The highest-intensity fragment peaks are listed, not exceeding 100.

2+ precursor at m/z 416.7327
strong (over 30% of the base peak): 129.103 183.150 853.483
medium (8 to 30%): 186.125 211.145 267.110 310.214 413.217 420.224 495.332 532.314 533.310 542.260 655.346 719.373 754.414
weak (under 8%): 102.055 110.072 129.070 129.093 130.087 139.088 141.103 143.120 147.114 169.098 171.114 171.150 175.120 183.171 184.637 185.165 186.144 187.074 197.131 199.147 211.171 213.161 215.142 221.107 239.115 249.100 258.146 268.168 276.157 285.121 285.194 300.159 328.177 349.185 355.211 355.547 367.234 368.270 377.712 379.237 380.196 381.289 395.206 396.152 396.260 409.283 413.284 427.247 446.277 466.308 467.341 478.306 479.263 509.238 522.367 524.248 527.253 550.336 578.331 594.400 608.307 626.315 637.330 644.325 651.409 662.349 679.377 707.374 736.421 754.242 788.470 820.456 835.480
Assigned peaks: 102.06 immonium E, 143.12 a2, 171.11 b2, 175.12 y1, 300.16 b3, 349.19 y3, 420.22 y4, 533.31 y5, 662.35 y6, 719.37 y7
Likeliest peptide: LGELASSR (90%)
PTMs: none
Molecular formula: C34H61N11O13
Theoretical neutral mass: 831.4450 Da
Matched intensity: 9%
Bonds covered: 6 of 7
Neutral mass: 831.451 Da
Order not fixed by the main ion series: none
Looks chimeric with: GKPIVVLEHEK (3+, m/z 416.92): 147.11 y1, 186.13 b2, 276.16 y2, 413.22 y3, 495.33 b5, 542.26 y4, 594.40 b6, 655.35 y5, 754.41 y6, 853.48 y7

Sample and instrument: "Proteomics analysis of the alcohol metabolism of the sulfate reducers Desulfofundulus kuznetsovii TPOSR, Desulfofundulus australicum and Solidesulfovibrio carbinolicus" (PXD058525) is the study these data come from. The sample: material: cells; genotype: wild type; treatment: electron donor: ethanol; dose: 20 mM; medium: sulfate basal medium with cobalt and vitamin B12; time: mid-exponential phase. The digesting enzyme was trypsin. The fragmentation method was HCD, and the measurements were made on Orbitrap Exploris 480.